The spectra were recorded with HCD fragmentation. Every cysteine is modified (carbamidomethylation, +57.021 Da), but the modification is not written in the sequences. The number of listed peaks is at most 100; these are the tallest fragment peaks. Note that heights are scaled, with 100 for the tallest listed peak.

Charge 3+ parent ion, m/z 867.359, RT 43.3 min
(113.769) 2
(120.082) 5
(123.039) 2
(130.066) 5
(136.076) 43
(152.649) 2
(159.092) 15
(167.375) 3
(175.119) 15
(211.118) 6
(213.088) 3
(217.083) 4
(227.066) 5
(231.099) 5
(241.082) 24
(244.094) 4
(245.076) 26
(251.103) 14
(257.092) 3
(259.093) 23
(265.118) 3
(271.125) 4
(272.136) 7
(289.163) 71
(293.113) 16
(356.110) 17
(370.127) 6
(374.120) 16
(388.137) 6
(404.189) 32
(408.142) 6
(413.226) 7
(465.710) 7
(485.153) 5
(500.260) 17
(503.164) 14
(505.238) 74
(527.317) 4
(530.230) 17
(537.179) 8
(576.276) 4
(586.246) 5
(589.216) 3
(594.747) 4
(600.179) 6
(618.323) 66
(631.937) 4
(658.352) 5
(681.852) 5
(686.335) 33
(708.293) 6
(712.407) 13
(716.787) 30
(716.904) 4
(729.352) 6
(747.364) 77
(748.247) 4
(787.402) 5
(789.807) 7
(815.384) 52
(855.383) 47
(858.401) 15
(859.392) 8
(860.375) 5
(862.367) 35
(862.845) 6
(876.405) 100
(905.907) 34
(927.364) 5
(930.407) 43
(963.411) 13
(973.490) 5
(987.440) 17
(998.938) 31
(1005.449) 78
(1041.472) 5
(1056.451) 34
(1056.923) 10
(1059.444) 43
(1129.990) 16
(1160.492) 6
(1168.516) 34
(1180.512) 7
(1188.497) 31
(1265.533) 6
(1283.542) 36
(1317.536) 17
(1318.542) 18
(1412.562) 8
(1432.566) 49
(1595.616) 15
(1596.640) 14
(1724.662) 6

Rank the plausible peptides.
ARQGSWEDEEEDYEEELTDNR (almost certain)

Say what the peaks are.
Y immonium at 136.076, W immonium at 159.092, y1 at 175.119, b2-NH3 at 211.118, int(TD) at 217.083, int(ED-H2O) at 227.066, int(EE-CO) at 231.099, int(EE-H2O) at 241.082, int(ED) at 245.076, int(EE) at 259.093, int(YE-CO) at 265.118, y2-NH3 at 272.136, y2 at 289.163, int(YE) at 293.113, int(EDE-H2O) at 356.110, int(EEE-H2O) at 370.127, int(EDE) at 374.120, int(EEE) at 388.137, y3 at 404.189, int(EDY) at 408.142, b4 at 413.226, b8 2+ at 465.710, b5 at 500.260, int(EDEE) at 503.164, y4 at 505.238, b9 2+ at 530.230, b10 2+ at 594.747, y5 at 618.323, b6 at 686.335, b12 2+ at 716.787, y6-H2O at 729.352, y6 at 747.364, b13-NH3 2+ at 789.807, b7 at 815.384, y7-H2O at 858.401, y7-NH3 at 859.392, b14 2+ at 862.845, y7 at 876.405, b15 2+ at 927.364, b8 at 930.407, y8-H2O at 987.440, y8 at 1005.449, b9 at 1059.444, a10 at 1160.492, y9 at 1168.516, b10 at 1188.497, y10-H2O at 1265.533, y10 at 1283.542, b11 at 1317.536, b11 iso1 at 1318.542, b12 at 1432.566, b13 at 1595.616, b14 at 1724.662